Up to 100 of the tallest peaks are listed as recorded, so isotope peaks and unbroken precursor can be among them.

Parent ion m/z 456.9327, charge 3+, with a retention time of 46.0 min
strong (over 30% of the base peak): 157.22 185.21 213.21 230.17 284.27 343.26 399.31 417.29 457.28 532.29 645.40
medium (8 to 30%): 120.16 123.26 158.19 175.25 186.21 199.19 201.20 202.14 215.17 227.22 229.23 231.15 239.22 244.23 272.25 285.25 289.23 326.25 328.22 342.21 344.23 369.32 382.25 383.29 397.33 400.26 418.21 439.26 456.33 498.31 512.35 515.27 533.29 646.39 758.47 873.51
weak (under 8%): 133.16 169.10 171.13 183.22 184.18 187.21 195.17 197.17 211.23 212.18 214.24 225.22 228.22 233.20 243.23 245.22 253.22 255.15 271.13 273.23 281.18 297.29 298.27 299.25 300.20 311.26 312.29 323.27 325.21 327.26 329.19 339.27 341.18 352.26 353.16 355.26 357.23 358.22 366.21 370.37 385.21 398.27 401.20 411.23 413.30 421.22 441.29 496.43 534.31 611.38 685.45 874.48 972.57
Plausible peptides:
1) LVAIVDIIDQNR, 99%
Mods: none | Elemental formula: C60H105N17O19 | Monoisotopic mass: 1367.7773 Da | Mass error: -0.7 ppm | Share of listed intensity explained: 49% | Species: Apis mellifera
Fragment ions:
ion	m/z
y1-H2O	157.22
y1	175.25
a2	185.21
b2-H2O	195.17
b2	213.21
b3	284.27
y2	289.23
a4	369.32
b4	397.33
b4+i	398.27
y3-H2O	399.31
y3	417.29
y3+i	418.21
b5	496.43
y4-NH3	515.27
y4	532.29
y4+i	533.29
b6	611.38
y5	645.40
y5+i	646.39
y6	758.47
y7	873.51
y7+i	874.48
y8	972.57

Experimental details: The sample comes from Apis mellifera. Sample conditions: material: hemocytes; extract: cell-surface tryptic shaving peptides. The digestion used trypsin. Instrument used: Orbitrap Exploris 240. Fragmentation used: HCD. Fragment masses are of low resolution, good to about 0.5 m/z.